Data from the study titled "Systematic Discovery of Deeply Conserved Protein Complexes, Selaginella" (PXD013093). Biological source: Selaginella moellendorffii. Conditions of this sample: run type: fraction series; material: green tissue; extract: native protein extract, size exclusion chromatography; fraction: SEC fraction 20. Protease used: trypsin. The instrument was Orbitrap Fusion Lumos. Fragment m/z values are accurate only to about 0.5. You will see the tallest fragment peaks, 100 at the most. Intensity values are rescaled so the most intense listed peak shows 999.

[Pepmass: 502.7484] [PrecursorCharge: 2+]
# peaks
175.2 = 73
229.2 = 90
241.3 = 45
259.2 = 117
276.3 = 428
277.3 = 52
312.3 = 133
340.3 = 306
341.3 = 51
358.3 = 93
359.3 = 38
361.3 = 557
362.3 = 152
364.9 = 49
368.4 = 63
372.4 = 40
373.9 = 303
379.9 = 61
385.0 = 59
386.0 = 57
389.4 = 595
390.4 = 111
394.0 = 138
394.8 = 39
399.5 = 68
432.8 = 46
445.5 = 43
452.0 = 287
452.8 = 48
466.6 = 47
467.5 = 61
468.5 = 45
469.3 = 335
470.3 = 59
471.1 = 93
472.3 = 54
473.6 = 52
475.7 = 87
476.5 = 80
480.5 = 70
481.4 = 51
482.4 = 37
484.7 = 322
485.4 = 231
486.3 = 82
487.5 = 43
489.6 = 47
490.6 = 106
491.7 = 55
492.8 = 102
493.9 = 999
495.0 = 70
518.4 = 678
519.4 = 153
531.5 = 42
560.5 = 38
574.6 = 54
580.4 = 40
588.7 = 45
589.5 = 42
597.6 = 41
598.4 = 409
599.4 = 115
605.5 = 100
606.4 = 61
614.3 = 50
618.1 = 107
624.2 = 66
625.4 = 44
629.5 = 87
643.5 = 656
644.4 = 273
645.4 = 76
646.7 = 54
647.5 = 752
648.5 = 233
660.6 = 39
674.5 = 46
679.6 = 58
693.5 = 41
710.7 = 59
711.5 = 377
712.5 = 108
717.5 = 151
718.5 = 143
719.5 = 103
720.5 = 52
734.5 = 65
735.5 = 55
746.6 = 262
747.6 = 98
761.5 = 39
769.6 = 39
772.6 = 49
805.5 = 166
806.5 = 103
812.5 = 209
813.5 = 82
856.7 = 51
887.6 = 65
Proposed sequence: EEVEELTR
Certainty: confident
Formula: C41H69N11O18
Monoisotopic mass: 1003.4822 Da
Intensity explained: 50%
Bonds covered: 6 of 7
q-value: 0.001
Neutral mass: 1003.482 Da
Order not shown by the fragments: none
Fragment annotation:
y1 175.2
b2-H2O 241.3
b2 259.2
y2 276.3
b3-H2O 340.3
b3 358.3
y6^2 373.9
y3 389.4
y3 isotope 390.4
b4-H2O 469.3
b4-H2O isotope 470.3
p-H2O^2 493.9
y4 518.4
y4 isotope 519.4
b5-H2O 598.4
b5-H2O isotope 599.4
y5 647.5
y5 isotope 648.5
b6-H2O 711.5
b6-H2O isotope 712.5
y6 746.6
y6 isotope 747.6
b7-H2O 812.5
b7-H2O isotope 813.5